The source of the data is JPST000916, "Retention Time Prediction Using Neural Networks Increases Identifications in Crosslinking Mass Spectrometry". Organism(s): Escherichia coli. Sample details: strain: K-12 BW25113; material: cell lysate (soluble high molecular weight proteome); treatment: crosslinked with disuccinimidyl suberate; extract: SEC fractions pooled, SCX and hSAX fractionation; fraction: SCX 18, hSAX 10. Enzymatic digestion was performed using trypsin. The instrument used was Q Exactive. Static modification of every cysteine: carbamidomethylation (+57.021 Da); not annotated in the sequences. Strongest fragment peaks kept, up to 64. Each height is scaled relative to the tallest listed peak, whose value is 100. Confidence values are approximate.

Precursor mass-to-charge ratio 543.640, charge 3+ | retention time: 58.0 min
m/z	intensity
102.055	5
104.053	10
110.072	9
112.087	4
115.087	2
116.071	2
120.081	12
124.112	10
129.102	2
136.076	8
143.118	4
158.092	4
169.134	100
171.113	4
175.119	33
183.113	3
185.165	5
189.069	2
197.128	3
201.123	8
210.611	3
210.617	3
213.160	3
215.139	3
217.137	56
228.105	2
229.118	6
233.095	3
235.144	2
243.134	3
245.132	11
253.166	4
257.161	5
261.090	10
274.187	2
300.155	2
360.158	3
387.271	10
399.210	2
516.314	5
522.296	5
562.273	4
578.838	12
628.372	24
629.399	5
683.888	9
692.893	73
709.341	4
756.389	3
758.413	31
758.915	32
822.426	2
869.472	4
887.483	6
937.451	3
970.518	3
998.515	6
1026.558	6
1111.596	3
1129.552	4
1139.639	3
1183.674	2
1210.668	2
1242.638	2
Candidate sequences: {"LMEVIREELELVR": "very strong"}
Mods: none
Theoretical neutral mass: 1627.8967 Da
Bonds covered: 11 of 12
Protein: DNA gyrase subunit A (gyrA, P0AES4)
Position in protein: 498-510
Protein's organism: Escherichia coli
Neutral mass: 1627.898 Da
Ion assignments:
102.055: Imm-E
104.053: Imm-M
112.087: Imm-R-NH3
158.092: y1-NH3
175.119: y1
185.165: internal VI-CO
201.123: internal EV-CO
213.160: internal VI
215.139: internal EL-CO
217.137: a2
229.118: internal EV
233.095: internal ME-CO
243.134: internal EL
245.132: b2
257.161: y2-NH3
261.090: internal ME
274.187: y2
360.158: internal MEV
387.271: y3
516.314: y4
522.296: y8++
578.838: y9++
628.372: y10++
629.399: y5
683.888: y11-H2O++
692.893: y11++
758.413: y12++
758.915: y12++ isotope
869.472: y7-H2O
887.483: y7
1026.558: y8-NH3
1139.639: y9-NH3
1242.638: b10